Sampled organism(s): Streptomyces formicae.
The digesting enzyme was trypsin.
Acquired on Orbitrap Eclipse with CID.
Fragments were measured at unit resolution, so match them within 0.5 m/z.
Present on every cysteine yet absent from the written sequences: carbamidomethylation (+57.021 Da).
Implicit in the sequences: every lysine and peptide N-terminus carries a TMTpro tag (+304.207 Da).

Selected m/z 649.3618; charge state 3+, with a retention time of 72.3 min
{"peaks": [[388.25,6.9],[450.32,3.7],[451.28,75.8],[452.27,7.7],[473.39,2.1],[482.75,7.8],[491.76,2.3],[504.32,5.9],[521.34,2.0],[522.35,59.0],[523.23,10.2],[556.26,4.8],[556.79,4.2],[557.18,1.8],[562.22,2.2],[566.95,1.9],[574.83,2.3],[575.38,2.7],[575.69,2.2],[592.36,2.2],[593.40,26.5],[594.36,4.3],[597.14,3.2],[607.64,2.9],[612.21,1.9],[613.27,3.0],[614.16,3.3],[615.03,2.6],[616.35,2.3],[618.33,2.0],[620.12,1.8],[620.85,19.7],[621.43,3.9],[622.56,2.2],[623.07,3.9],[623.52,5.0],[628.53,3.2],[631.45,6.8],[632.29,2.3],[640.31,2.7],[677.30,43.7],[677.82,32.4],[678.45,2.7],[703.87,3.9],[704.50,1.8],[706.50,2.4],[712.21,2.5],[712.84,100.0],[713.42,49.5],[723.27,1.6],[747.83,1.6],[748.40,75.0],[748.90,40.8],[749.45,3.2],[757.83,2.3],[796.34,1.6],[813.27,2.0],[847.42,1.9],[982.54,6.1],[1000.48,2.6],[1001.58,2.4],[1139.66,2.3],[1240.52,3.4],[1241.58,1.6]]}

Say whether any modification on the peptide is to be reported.
No modification to report.

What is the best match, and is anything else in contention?
GFEGTSVEEIAAK
Estimated confidence: 99%

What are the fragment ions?
451.28 [y1] | 522.35 [y2] | 593.40 [y3] | 706.50 [y4] | 982.54 [b7] | 491.76 [b7^2+] | 556.26 [b8^2+] | 1240.52 [b9] | 620.85 [b9^2+] | 677.30 [b10^2+] | 712.84 [b11^2+] | 748.40 [b12^2+] | 504.32 [y2-18] | 575.38 [y3-18] | 452.27 [y1 M+1] | 523.23 [y2 M+1] | 594.36 [y3 M+1] | 1241.58 [b9 M+1]

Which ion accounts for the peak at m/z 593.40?
m/z 593.40 is y3: the last 3 residues (AAK), charge 1+.

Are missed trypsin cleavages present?
No site was missed.